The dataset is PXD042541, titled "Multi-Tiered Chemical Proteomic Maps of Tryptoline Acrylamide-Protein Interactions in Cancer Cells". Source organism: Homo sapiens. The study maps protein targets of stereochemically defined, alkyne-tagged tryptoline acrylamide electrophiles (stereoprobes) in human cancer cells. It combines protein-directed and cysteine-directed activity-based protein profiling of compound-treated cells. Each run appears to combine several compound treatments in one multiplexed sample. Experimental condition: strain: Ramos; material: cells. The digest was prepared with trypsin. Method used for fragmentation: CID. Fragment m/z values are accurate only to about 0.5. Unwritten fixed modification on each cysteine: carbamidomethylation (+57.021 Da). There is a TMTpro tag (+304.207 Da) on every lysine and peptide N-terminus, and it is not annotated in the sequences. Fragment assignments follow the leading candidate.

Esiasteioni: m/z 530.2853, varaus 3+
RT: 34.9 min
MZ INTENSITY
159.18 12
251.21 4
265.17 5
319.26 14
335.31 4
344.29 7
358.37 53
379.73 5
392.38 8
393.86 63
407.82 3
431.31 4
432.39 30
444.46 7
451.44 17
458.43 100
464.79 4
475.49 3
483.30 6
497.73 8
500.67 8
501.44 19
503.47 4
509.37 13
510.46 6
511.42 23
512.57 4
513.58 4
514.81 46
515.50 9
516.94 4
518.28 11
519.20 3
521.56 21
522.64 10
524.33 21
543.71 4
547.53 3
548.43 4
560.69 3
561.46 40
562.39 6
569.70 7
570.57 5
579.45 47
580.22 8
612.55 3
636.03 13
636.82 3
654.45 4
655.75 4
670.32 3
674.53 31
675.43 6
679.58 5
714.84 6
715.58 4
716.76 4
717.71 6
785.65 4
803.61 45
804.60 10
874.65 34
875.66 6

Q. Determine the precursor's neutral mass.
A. 1587.834 Da, i.e. (m/z − 1.00728) × 3.

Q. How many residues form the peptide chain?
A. Its length is 11 residues.

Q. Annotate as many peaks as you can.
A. 319.26 is y3; 432.39 is y4; 561.46 is y5; 674.53 is y6; 803.61 is y7; 874.65 is y8; 392.38 is b1; 715.58 is b3; 358.37 is b3^2; 393.86 is b4^2; 458.43 is b5^2; 514.81 is b6^2; 579.45 is b7^2; 636.03 is b8^2; 679.58 is b9^2; 511.42 is b2-H2O; 501.44 is a2; 524.33 is precursor-H2O^3; 159.18 is imm(W); 512.57 is b2-H2O isotope; 562.39 is y5 isotope; 675.43 is y6 isotope; 804.60 is y7 isotope; 875.66 is y8 isotope

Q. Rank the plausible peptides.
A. SHWAELEISGR
Confidence in the match: 99%

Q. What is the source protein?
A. CCR4-NOT transcription complex subunit 6-like (CNOT6L, Q96LI5), residues 34 to 44.

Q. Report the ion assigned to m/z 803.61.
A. That's y7 at m/z 803.61, in other words the last 7 residues (ELEISGR), charge 1+.

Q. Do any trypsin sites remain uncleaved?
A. No.

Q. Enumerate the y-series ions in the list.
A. y3, y4, y5, y6, y7 and y8.